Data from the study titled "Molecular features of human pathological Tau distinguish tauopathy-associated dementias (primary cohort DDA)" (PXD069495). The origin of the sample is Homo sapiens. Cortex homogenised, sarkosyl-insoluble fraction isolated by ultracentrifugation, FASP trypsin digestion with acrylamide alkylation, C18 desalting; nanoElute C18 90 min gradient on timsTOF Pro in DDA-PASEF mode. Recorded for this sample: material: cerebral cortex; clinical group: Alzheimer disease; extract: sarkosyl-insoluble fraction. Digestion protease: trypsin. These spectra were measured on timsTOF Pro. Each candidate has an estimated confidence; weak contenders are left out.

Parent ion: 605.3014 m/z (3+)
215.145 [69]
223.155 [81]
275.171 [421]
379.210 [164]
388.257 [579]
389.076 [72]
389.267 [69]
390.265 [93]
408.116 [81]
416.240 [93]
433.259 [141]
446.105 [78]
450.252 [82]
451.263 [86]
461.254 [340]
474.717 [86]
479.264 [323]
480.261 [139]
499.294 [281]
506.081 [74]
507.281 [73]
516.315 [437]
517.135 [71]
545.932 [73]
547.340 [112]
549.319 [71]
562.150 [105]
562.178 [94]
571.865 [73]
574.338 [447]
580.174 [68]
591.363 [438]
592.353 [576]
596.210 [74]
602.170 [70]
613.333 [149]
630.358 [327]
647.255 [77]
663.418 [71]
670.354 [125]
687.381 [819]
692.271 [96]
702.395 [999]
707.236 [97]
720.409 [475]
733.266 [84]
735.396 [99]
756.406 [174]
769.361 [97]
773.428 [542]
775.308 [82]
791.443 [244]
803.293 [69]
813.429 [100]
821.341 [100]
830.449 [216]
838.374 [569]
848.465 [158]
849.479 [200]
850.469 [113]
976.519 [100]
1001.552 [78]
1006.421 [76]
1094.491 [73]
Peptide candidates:
- EIVHIQAGQC(triox)GNQIGAK | 0.45
- EIVHLQAGQC(triox)GNQIGAK | 0.45
These differ only by I and L, which have the same mass.
Precursor neutral mass: 1812.882 Da
Fragment matches, taking the likeliest candidate:
y3	275.17
internal HIQ	379.21
y4	388.26
b4-H2O	461.25
b4	479.26
y5-NH3	499.29
y5	516.32
b5-H2O	574.34
b5	592.35
y6-NH3	613.33
y6	630.36
y7-NH3	670.35
y7	687.38
b6-H2O	702.40
b6	720.41
b7-H2O	773.43
b7	791.44
y8-NH3	821.34
b8-H2O	830.45
y8	838.37
b8	848.47
b9	976.52
y10-NH3	1006.42
y11	1094.49